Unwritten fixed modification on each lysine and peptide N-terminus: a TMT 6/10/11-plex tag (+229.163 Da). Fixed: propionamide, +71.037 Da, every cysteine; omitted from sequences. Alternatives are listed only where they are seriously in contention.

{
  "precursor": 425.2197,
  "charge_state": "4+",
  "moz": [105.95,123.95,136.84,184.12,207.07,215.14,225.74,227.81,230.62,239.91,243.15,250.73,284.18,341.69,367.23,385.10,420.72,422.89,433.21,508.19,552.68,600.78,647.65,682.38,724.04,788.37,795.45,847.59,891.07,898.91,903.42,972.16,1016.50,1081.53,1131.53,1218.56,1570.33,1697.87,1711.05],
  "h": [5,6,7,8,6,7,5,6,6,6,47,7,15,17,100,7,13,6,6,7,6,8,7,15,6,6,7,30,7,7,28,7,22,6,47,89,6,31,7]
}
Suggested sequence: HISDICEN(deam)GRPR (confidence 98%)
Elemental formula: C67[13C]4H117N22[15N]O23S
Theoretical neutral mass: 1696.8518 Da
Precursor error: -1.2 ppm
Matched intensity: 70%
Bonds covered: 6 of 11
From protein: Disintegrin and metalloproteinase domain-containing protein 22 (Adam22, Q9R1V6)
Protein positions: 818-829
Protein's organism: Mus musculus
Neutral mass: 1696.850 Da
Residues the ladder does not order: C6-N8, G9-R12
Ions assigned: b1²⁺ = 184.12; y4²⁺ = 243.15; b3²⁺ = 284.18; b4²⁺ = 341.69; b1 = 367.23; precursor-H2O⁴⁺ = 420.72; y10-H2O²⁺ = 600.78; b4 = 682.38; y7 = 903.42; y8 = 1016.50; y9 = 1131.53; y10 = 1218.56; precursor = 1697.87

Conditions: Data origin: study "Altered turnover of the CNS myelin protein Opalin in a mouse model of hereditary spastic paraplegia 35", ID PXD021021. The sample was taken from Mus musculus. Experimental condition: material: brain myelin; mixed conditions: wild type and FA2H knockout at 6, 13 and 17 months. Proteolysis was carried out with trypsin. Analysis was carried out on LTQ Orbitrap Velos. The software merged each recognised isotope cluster into one peak at charge 1.